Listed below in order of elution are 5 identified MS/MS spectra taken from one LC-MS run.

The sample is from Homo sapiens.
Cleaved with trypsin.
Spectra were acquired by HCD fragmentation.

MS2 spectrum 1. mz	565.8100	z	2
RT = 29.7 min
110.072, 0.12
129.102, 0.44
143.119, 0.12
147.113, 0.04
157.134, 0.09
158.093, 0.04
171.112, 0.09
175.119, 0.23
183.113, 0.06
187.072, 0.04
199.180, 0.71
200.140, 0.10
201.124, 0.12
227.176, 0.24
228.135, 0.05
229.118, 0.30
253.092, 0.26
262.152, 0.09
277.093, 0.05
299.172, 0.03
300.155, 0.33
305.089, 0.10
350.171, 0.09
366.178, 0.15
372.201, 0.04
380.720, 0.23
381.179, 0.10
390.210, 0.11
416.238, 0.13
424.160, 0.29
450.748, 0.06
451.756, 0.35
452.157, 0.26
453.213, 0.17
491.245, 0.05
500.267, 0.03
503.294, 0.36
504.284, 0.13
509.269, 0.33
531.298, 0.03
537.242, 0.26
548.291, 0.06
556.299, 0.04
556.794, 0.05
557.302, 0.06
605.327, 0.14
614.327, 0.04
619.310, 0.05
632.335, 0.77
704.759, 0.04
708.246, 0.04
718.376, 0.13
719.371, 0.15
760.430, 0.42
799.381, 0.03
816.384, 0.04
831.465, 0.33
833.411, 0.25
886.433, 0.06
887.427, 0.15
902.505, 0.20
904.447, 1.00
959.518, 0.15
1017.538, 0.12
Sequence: DLAAKEIQDK (90%)
Modified residues: none
Monoisotopic mass: 1129.5979 Da
Bonds covered: 7 of 9
Taxon: Homo sapiens
Order not shown by the fragments: D1-L2, Q8-D9
Peak identities: [(632.335, "y5"), (129.102, "y1-18"), (760.430, "y6"), (503.294, "y4"), (451.756, "y8^2+"), (831.465, "y7"), (300.155, "b3"), (229.118, "b2"), (380.720, "y6^2+"), (902.505, "y8"), (416.238, "y7^2+"), (201.124, "a2"), (390.210, "y3"), (557.302, "prec-17^2+"), (556.794, "prec-18^2+"), (372.201, "y6-17^2+"), (614.327, "y5-18"), (147.113, "y1")]

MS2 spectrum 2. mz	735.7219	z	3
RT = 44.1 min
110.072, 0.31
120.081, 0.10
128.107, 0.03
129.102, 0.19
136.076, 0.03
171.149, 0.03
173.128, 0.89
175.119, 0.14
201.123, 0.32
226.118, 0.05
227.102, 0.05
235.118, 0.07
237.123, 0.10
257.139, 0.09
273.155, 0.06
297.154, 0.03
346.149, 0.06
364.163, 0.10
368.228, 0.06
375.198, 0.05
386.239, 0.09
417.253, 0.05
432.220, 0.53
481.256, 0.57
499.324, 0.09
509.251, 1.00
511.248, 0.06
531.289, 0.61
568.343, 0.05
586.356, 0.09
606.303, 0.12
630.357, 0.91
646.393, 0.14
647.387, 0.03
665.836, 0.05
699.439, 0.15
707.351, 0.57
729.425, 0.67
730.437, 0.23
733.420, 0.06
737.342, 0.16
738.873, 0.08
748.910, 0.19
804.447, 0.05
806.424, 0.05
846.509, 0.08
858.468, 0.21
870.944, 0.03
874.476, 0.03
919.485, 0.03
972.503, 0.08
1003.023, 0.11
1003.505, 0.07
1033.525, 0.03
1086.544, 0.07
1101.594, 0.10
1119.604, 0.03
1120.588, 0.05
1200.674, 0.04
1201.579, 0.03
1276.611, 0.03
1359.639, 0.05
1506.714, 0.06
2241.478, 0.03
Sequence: TVSGKLLFSADNNEVVVGAER (99%)
Modified residues: none
Monoisotopic mass: 2204.1437 Da
Bonds covered: 14 of 20
Taxon: Homo sapiens
Order not shown by the fragments: T1-V2, S3-L6, S9-A10, A19-E20
Peak identities: [(630.357, "y6"), (173.128, "a2"), (729.425, "y7"), (531.289, "y5"), (432.220, "y4"), (201.123, "b2"), (858.468, "y8"), (699.439, "b7"), (175.119, "y1"), (1003.023, "y19^2+"), (120.081, "imm. F"), (1101.594, "b11-18"), (257.139, "y5-18^2+"), (386.239, "SGKL internal"), (586.356, "b6"), (846.509, "b8"), (738.873, "b14^2+"), (972.503, "y9"), (1086.544, "y10"), (273.155, "SGK internal"), (1506.714, "y14"), (1359.639, "y13"), (375.198, "y3"), (568.343, "b6-18"), (665.836, "b13-17^2+"), (1119.604, "b11"), (1201.579, "y11")]

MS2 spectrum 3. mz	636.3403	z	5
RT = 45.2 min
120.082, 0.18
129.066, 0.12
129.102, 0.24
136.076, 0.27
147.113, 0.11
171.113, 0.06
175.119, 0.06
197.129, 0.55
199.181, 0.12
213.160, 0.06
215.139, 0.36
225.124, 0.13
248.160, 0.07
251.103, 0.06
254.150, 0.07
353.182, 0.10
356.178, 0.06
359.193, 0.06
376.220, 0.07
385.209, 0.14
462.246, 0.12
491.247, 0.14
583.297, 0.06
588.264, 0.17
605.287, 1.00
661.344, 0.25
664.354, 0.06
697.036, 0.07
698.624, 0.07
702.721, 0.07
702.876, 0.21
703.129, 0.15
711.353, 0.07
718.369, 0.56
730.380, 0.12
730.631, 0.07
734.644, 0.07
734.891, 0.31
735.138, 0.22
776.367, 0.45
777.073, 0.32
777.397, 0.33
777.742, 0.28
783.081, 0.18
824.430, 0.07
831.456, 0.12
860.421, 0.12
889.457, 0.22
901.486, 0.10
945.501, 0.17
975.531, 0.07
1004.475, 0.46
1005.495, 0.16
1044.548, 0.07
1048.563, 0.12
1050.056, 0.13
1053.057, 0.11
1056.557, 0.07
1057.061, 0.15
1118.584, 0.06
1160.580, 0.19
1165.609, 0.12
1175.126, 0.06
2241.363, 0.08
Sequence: EIQSRPGNALYFKSARN[Deamidated]VTVNILNDQTK (90%)
Modified residues: deamidation on N17
Monoisotopic mass: 3176.6578 Da
Bonds covered: 10 of 27
Taxon: Homo sapiens
Order not shown by the fragments: E1-L10, Y11-F12, K13-V20
Peak identities: [(605.287, "y5"), (718.369, "y6"), (215.139, "a2"), (136.076, "imm. Y"), (129.102, "y1-18"), (120.082, "imm. F"), (783.081, "b21^3+"), (588.264, "y5-17"), (945.501, "y8"), (1057.061, "y18^2+ M+1"), (491.247, "y4"), (225.124, "b2-18"), (1048.563, "b10-18"), (1165.609, "b21-17^2+"), (831.456, "y7"), (147.113, "y1"), (353.182, "b3-18"), (901.486, "y16^2+"), (1056.557, "y18^2+"), (376.220, "y3"), (248.160, "y2"), (359.193, "y3-17")]

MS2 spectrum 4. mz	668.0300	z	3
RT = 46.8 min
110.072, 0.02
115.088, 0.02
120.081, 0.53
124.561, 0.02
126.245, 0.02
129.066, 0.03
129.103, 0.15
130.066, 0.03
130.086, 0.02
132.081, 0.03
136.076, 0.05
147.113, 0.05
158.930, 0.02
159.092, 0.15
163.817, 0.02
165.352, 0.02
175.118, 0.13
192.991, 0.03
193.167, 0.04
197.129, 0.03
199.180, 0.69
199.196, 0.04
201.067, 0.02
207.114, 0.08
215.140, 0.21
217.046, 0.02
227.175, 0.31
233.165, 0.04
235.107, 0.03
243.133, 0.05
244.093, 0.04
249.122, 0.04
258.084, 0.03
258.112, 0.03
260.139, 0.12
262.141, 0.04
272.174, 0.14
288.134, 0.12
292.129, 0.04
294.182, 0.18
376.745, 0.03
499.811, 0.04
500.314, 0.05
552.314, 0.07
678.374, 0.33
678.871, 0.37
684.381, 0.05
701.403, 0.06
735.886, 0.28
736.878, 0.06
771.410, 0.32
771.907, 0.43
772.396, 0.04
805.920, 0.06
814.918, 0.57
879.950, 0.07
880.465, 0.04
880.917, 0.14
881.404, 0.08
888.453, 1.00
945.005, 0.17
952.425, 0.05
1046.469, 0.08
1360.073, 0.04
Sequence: LLFSADNNEVVVGAERLR (99%)
Modified residues: none
Monoisotopic mass: 2001.0643 Da
Bonds covered: 9 of 17
Taxon: Homo sapiens
Order not shown by the fragments: N7-E9, G13-L17
Peak identities: [(888.453, "y16^2+"), (199.180, "a2"), (814.918, "y15^2+"), (120.081, "imm. F"), (771.907, "y14^2+ M+1"), (678.871, "y12^2+ M+1"), (678.374, "y12^2+"), (771.410, "y14^2+"), (227.175, "b2"), (735.886, "y13^2+"), (945.005, "y17^2+"), (175.118, "y1"), (207.114, "FS-28 internal"), (879.950, "y16-17^2+"), (805.920, "y15-18^2+"), (701.403, "y6"), (684.381, "y6-17"), (500.314, "y9^2+ M+1"), (244.093, "NE internal"), (499.811, "y9^2+"), (235.107, "FS internal"), (129.066, "GA internal")]

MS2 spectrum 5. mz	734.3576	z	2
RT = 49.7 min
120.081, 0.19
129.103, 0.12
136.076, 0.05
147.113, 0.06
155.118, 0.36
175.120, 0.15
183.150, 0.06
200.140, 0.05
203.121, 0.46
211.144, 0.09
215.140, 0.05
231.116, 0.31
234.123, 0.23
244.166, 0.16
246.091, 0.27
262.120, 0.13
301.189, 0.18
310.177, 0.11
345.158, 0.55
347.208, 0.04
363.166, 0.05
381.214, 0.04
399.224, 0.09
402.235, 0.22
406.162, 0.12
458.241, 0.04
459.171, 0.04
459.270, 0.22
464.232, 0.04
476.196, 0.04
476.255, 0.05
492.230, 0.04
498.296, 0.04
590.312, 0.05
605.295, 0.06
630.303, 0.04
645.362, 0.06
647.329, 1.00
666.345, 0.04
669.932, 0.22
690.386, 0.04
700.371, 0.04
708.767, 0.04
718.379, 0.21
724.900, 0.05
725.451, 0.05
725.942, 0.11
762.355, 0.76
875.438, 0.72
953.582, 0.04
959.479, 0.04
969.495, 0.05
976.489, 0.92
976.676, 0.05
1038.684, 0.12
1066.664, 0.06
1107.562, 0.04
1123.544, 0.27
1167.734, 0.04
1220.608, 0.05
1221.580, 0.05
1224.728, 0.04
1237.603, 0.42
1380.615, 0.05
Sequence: VMNFTIDGMGNLR (99%)
Modified residues: none
Monoisotopic mass: 1466.7010 Da
Bonds covered: 9 of 12
Taxon: Homo sapiens
Order not shown by the fragments: V1-M2, G10-L12
Peak identities: [(647.329, "y6"), (976.489, "y9"), (762.355, "y7"), (875.438, "y8"), (345.158, "b3"), (203.121, "a2"), (1237.603, "y11"), (231.116, "b2"), (1123.544, "y10"), (246.091, "MN internal"), (234.123, "NF-28 internal"), (459.270, "y4"), (120.081, "imm. F"), (175.120, "y1"), (262.120, "NF internal"), (590.312, "y5"), (363.166, "NFT internal"), (215.140, "TI internal"), (492.230, "b4"), (464.232, "a4"), (630.303, "y6-17"), (959.479, "y9-17")]